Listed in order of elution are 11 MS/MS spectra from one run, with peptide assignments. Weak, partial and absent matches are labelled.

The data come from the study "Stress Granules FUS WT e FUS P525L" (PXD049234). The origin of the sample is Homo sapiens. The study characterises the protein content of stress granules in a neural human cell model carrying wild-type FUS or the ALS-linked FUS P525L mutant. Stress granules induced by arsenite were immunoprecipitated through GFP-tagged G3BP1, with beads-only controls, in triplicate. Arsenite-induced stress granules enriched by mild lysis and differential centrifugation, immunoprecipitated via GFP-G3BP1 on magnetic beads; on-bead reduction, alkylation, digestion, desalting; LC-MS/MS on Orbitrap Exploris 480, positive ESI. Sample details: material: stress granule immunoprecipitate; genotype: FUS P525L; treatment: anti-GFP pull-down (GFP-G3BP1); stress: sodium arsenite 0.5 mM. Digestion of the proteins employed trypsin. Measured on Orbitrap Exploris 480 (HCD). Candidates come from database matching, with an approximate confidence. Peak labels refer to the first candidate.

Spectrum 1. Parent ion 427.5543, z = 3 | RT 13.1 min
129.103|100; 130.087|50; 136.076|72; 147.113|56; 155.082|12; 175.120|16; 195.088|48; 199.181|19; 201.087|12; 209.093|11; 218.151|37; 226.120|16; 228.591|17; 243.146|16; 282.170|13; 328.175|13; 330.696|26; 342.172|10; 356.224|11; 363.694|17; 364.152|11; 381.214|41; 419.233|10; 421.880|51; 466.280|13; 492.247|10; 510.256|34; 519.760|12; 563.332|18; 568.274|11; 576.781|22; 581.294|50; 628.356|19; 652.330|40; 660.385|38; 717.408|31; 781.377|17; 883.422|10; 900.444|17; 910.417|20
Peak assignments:
147.113  y1
218.151  y2
381.214  y3
510.256  y4
581.294  y5
652.330  y6
781.377  y7
910.417  y8
519.760  y9++
576.781  y10++
243.146  b2
900.444  b8
129.103  y1-H2O
130.087  y1-NH3
492.247  y4-H2O
568.274  y10-NH3++
226.120  b2-NH3
342.172  b6-NH3++
883.422  b8-NH3
421.880  prec-NH3+++
201.087  int(EA)
364.152  int(AEY)
136.076  imm Y
Call: KNKEEAAEYAK, high, 99%

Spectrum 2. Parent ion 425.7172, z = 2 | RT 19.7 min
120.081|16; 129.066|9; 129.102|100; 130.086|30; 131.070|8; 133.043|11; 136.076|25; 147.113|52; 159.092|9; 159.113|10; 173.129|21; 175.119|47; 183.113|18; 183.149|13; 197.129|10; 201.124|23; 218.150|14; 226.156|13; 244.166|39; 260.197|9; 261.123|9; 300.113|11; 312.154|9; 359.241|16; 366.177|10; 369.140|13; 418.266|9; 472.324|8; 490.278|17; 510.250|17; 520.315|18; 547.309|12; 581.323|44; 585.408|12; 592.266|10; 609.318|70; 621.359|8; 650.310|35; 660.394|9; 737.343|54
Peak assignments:
175.119  y1
359.241  y3
490.278  y4
650.310  y5
737.343  y6
201.124  b2
183.113  b2-H2O
173.129  a2
133.043  imm C(cam)
Call: LSC(+57.02)MLAR, fairly high, 95%

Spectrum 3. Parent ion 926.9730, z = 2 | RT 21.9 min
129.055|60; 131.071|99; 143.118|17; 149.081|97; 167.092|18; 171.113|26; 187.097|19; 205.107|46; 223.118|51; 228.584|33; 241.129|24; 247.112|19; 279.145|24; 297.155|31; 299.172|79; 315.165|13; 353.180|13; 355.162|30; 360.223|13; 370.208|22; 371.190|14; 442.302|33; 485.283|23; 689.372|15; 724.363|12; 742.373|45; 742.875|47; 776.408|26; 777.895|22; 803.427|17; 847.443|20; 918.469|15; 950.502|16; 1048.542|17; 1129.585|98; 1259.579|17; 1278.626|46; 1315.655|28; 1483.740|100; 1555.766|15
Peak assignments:
360.223  y4
803.427  y9
1129.585  y12
1315.655  y14
1483.740  y16
742.373  y16++
777.895  y17++
171.113  b2
299.172  b3
370.208  b4
724.363  b8
353.180  b4-NH3
143.118  a2
918.469  prec-NH3++
297.155  int(QAP)
315.165  int(ASGV)
355.162  int(PAGE)
742.875  y16++ iso1
Call: GLQAPAGEPTQEASGVAAAK, fairly high, 90%

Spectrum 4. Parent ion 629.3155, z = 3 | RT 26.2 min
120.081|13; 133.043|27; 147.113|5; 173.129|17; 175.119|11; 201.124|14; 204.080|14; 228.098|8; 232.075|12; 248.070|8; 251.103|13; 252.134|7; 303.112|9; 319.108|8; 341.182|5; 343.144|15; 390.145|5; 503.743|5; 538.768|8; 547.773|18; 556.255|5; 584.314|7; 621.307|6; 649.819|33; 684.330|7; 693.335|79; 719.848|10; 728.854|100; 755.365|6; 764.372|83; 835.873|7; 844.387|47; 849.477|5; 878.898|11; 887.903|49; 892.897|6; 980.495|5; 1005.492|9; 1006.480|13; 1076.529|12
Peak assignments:
147.113  y1
584.314  y10++
252.134  y4-NH3++
Call: ESTQTTAPHNIVSLMEK, low, 60%

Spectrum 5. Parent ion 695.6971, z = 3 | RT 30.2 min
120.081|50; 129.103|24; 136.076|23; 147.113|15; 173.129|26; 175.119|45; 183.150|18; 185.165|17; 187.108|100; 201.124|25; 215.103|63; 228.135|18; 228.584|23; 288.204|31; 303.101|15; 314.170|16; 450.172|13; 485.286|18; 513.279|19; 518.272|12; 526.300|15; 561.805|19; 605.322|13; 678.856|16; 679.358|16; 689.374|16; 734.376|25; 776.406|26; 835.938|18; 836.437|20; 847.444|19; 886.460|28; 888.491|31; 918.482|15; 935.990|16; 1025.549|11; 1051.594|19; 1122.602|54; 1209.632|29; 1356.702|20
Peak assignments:
175.119  y1
888.491  y9
1025.549  y10
513.279  y10++
1122.602  y11
561.805  y11++
1209.632  y12
605.322  y12++
1356.702  y13
678.856  y13++
835.938  y16++
886.460  y17++
935.990  y18++
215.103  b2
314.170  b3
734.376  y14-NH3++
187.108  a2
173.129  int(VT-CO)
201.124  int(VT)
228.135  int(VQ)
120.081  imm F
679.358  y13++ iso1
836.437  y16++ iso1
Call: DVVTSVQFSPHGNLLASASR, fairly high, 90%

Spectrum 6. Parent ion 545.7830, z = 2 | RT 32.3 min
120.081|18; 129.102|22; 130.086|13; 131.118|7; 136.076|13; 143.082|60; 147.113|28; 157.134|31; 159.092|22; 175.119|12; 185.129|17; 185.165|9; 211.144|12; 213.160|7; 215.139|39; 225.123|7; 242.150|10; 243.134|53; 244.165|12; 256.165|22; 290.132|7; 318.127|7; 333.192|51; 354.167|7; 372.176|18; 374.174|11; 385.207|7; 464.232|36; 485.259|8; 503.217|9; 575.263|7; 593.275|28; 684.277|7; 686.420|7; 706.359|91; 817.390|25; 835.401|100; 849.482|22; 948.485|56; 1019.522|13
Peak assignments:
147.113  y1
333.192  y2
464.232  y3
593.275  y4
706.359  y5
835.401  y6
948.485  y7
1019.522  y8
143.082  b2
256.165  b3
385.207  b4
129.102  y1-H2O
130.086  y1-NH3
575.263  y4-H2O
817.390  y6-H2O
157.134  int(AL-CO)
185.129  int(AL)
215.139  int(LE-CO)
225.123  int(LE-H2O)
243.134  int(LE)
290.132  int(MW-CO)
318.127  int(MW)
354.167  int(ELE-H2O)
372.176  int(ELE)
374.174  int(LEM)
485.259  int(LELE)
503.217  int(ELEM)
159.092  imm W
Call: AALELEMWK, high, 99%

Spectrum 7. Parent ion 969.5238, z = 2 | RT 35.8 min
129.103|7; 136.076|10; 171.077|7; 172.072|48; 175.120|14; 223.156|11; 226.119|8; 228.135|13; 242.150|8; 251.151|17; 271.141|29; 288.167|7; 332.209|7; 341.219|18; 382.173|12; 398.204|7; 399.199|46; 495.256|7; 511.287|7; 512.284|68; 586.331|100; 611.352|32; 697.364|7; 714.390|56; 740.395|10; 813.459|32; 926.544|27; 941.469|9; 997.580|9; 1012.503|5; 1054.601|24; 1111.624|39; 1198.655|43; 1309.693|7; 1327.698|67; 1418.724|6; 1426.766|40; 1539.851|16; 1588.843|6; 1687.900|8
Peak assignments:
1418.724  y13
1588.843  y15
1687.900  y16
251.151  b2
129.103  y1-H2O
332.209  b3-H2O
223.156  a2
Call: HLVGLWTADNATATNLLK, low, 60%

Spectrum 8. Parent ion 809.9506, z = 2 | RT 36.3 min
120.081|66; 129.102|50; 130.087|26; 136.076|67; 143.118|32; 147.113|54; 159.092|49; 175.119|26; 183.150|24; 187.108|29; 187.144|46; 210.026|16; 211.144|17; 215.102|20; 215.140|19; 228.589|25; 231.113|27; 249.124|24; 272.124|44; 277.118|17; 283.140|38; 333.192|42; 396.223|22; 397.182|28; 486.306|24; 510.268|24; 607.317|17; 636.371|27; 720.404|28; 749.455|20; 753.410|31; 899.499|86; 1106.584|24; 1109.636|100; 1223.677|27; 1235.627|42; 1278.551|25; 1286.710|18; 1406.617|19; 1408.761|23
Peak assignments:
147.113  y1
333.192  y2
899.499  y7
1109.636  y9
1223.677  y10
1408.761  y12
753.410  y13++
211.144  b2
396.223  b4
510.268  b5
607.317  b6
720.404  b7
1286.710  b12
129.102  y1-H2O
130.087  y1-NH3
183.150  a2
283.140  int(PGQ)
397.182  int(PGQN)
159.092  imm W
Call: LPGQNPLPLNLEWK, high, 99%

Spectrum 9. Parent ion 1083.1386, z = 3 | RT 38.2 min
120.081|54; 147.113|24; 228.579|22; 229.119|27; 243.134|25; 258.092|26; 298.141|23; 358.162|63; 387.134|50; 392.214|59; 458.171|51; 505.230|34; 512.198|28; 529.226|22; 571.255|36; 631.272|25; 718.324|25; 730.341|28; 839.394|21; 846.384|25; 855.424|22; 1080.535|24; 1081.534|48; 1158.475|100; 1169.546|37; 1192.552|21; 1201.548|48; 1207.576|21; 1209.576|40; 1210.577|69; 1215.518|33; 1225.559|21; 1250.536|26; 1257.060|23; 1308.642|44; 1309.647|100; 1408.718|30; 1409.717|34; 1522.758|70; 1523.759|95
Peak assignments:
147.113  y1
839.394  y6
1158.475  y18++
1250.536  y20++
243.134  b2
358.162  b3
505.230  b4
631.272  b6-H2O
730.341  b7-H2O
120.081  imm F
Call: (+42.01)-SLDFGSVALPVQNEDEEYDEEDYEREK, fairly high, 90%
Likely also present: LGEDNINVVEGNEQFISASK (2+), giving y4 392.214, b5 529.226, b8 855.424, y10 1080.535, y11 1209.576, y12 1308.642

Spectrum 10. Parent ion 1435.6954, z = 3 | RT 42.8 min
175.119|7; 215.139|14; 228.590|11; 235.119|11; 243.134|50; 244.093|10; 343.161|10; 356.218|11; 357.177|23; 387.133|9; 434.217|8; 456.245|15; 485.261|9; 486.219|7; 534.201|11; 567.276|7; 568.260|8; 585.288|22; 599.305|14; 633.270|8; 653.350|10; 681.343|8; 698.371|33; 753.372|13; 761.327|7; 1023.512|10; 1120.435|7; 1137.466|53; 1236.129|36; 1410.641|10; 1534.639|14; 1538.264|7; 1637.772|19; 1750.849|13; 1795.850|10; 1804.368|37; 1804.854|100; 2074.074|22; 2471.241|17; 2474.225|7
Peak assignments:
175.119  y1
434.217  y3
753.372  y6
1023.512  y9
1410.641  y13
1637.772  y16
1750.849  y17
2074.074  y20
2471.241  y23
1236.129  y23++
1804.368  y32++
243.134  b2
356.218  b3
485.261  b4
599.305  b5
698.371  b6
568.260  y10-NH3++
1795.850  y32-NH3++
681.343  b6-NH3
215.139  a2
235.119  int(PH)
244.093  int(EN)
343.161  int(ENV)
357.177  int(IEN)
387.133  int(PC(+57.02)E)
456.245  int(IENV)
486.219  int(EIEN)
534.201  int(PC(+57.02)EF)
633.270  int(PC(+57.02)EFV)
761.327  int(PC(+57.02)EFVQ)
Call: IEIENVPC(+57.02)EFVQNFDPHYPIILGGLGNSEGNVGYVQMR, fairly high, 90%

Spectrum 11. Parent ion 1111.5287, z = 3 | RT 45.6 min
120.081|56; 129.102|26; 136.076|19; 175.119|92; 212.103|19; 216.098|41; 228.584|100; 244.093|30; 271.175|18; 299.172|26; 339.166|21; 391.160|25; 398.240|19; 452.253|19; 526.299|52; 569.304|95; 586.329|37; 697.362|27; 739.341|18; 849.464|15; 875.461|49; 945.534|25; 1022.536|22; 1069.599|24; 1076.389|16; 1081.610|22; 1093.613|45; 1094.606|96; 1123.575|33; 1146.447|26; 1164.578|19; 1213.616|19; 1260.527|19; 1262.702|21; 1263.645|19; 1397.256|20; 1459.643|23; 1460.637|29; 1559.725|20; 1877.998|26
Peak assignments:
175.119  y1
1146.447  y9
1459.643  y12
1213.616  y22++
244.093  b2
391.160  b3
216.098  a2
120.081  imm F
1460.637  y12 iso1
Call: NEFC(+57.02)QEVVDLGGLSILVSLLADC(+57.02)NDHQMR, low, 60%